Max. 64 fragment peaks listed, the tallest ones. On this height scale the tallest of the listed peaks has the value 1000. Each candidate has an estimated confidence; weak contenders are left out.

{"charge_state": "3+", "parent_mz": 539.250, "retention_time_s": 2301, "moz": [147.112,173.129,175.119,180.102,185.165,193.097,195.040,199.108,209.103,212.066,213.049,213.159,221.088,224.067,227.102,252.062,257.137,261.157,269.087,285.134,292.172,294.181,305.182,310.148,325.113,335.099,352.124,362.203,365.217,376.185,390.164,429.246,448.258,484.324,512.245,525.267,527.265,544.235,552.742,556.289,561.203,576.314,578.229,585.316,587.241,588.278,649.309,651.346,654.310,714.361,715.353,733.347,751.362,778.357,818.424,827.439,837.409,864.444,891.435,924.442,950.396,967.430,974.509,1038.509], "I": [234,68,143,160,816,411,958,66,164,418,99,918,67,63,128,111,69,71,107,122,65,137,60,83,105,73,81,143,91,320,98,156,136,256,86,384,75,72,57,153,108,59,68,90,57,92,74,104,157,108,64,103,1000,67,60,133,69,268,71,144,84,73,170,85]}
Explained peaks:
147.112,y1 +K
294.181,y2 +F
365.217,y3 +A
512.245,y4 +M[+15.9949]
649.309,y5 +H
778.357,y6 +E
891.435,y7 +L
1038.509,y8 +F
588.278,y9++ +H
212.066,b2 +NN[-17.0265]
269.087,b3 +G
578.229,b6 +TAH
967.430,b9 +FLE
552.742,b10++ +H
585.316,y5-CH4SO
827.439,y7-CH4SO
974.509,y8-CH4SO
556.289,y9-CH4SO++
195.040,b2-NH3
252.062,b3-NH3
352.124,b4-H2O
561.203,b6-NH3
950.396,b9-NH3
544.235,b10-NH3++
310.148,internal-TAH
Possible peptides:
1. NN[-17.0265]GTAHFLEHM[+15.9949]AFK: 0.35
2. N[-17.0265]NGTAHFLEHM[+15.9949]AFK: 0.35
3. none of these: 0.30
These differ only in where the modification sits.
Neutral mass: 1614.728 Da

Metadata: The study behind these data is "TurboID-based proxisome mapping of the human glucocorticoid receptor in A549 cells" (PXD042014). Organism: Homo sapiens. Recorded for this sample: strain: A549; material: cells; extract: streptavidin pull-down of biotinylated proteins. Peptides were generated by digestion with trypsin. MS/MS on Q Exactive HF, fragmentation by HCD.